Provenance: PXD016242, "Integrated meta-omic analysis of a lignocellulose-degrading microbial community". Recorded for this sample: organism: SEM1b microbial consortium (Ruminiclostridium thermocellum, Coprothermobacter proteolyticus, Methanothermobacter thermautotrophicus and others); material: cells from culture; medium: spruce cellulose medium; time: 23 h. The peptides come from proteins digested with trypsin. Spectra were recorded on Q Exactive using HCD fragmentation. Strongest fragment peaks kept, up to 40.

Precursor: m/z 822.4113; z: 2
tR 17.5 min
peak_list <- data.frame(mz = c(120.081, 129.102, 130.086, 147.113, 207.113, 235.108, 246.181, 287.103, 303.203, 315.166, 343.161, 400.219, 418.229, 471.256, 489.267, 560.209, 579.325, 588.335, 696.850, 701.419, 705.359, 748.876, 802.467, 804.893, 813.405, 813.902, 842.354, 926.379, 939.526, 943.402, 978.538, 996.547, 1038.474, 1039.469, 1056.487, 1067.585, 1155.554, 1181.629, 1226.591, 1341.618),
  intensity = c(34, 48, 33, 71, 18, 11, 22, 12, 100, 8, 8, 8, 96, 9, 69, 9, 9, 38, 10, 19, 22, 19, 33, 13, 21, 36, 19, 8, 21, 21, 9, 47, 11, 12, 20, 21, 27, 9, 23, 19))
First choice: FSGGNNAGHTIVAN(deam)GVK
Estimated confidence: 99%
Next best: none close
Elemental formula: C70H110N22O24 | Theoretical neutral mass: 1642.8063 Da | Share of listed intensity explained: 95% | Cleavages seen: 14 of 16 | Protein: Adenylosuccinate synthetase (purA, A3DK09) | Position in protein: 33-49 | Species: Acetivibrio thermocellus | Residues whose order the peaks leave open: G3-N5
Peak assignments: imm(F) at 120.081; y1-H2O at 129.102; y1-NH3 at 130.086; y1 at 147.113; a2 at 207.113; b2 at 235.108; y2 at 246.181; y3 at 303.203; int(VAN(deam)G) at 343.161; y4-H2O at 400.219; y4 at 418.229; y5 at 489.267; b6-NH3 at 560.209; y6 at 588.335; y15-NH3++ at 696.850; y7 at 701.419; y15++ at 705.359; y16++ at 748.876; y8 at 802.467; parent-H2O++ at 813.405; parent-NH3++ at 813.902; b9 at 842.354; b10-NH3 at 926.379; y9 at 939.526; b10 at 943.402; y10-H2O at 978.538; y10 at 996.547; b11-H2O at 1038.474; b11-NH3 at 1039.469; b11 at 1056.487; y11 at 1067.585; b12 at 1155.554; y12 at 1181.629; b13 at 1226.591; b14 at 1341.618